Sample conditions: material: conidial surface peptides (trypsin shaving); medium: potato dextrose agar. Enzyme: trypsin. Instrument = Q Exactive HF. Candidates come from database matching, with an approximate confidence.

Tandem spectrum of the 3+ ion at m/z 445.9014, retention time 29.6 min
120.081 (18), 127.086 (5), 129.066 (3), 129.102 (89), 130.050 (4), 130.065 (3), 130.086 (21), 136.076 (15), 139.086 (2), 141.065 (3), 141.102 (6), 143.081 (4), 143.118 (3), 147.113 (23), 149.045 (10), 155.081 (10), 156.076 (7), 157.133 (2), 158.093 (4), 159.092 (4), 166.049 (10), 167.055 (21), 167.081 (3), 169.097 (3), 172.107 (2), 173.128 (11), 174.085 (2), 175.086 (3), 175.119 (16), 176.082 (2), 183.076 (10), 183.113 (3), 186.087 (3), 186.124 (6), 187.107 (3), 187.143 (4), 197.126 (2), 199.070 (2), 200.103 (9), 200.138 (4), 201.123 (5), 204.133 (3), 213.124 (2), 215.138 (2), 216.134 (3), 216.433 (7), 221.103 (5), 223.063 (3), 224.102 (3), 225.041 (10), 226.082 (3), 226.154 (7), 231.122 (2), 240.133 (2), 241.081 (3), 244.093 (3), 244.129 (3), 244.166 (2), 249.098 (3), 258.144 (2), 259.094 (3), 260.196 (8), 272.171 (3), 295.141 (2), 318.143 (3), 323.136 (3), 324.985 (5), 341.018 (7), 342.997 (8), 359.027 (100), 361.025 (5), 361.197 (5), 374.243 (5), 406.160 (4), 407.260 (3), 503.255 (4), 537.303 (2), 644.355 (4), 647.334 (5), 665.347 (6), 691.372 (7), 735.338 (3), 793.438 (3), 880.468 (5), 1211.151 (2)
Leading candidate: AQAANSKEEFLK
Estimated confidence: low, 50%
Runners-up: AQAANSKEEFIK (low, 50%)
These differ only by I and L, which have the same mass.
Explained peaks, taking the likeliest candidate: 129.102 y1-H2O; 147.113 y1; 130.086 y1-NH3; 120.081 Imm-F; 183.076 b2-NH3; 200.103 b2; 260.196 y2; 665.347 y5; 880.468 y7; 647.334 y5-H2O; 204.133 y3^2; 407.260 y3; 793.438 y6; 172.107 a2